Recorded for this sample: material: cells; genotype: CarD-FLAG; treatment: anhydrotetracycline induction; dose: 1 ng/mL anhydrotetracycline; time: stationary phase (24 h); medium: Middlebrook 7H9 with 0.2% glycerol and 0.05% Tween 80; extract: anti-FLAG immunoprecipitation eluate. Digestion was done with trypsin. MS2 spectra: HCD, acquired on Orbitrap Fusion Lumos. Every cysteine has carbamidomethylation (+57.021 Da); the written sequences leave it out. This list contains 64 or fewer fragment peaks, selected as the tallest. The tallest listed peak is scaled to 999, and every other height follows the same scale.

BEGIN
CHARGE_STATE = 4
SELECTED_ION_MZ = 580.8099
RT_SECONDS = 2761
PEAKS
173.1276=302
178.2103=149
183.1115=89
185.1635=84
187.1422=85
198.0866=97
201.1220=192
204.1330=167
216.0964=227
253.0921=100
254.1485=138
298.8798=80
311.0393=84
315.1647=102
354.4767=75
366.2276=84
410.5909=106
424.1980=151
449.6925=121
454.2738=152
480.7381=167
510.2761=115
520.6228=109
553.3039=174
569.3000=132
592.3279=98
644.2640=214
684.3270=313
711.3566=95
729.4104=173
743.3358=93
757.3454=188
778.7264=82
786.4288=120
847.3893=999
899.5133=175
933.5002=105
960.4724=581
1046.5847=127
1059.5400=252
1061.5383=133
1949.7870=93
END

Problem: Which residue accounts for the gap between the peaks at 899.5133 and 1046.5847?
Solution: Difference 147.0714, in line with phenylalanine (F) (residue mass 147.0684).

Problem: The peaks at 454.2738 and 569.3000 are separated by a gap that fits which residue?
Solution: Observed difference: 115.0262. Matching residue: aspartate (D). Residue mass: 115.0269.

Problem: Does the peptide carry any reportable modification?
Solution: Modifications to report: none.

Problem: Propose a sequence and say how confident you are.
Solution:
1. LSALKSEIGFSQVLYDDHIGK [secure, 98%]

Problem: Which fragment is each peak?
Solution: a2 (173.1276), b2-H2O (183.1115), int(SQ-H2O) (198.0866), b2 (201.1220), y2 (204.1330), int(SQ) (216.0964), int(DH) (253.0921), b3-H2O (254.1485), int(SQV) (315.1647), y7 2+ (424.1980), y4 (454.2738), y8 2+ (480.7381), y5 (569.3000), y6 (684.3270), y12 2+ (711.3566), b7 (729.4104), y7 (847.3893), b9 (899.5133), y8 (960.4724), b10 (1046.5847), y9 (1059.5400)

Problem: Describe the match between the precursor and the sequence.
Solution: Theoretical m/z = 580.8100, thus error = -0.2 ppm.

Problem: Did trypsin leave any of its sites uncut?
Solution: The peptide has 1, after K5.

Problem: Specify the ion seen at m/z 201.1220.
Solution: That peak, m/z 201.1220, is b2: the first 2 residues (LS), charge 1+.

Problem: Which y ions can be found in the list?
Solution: y2, y4, y5, y6, y7, y8, y9 and y12.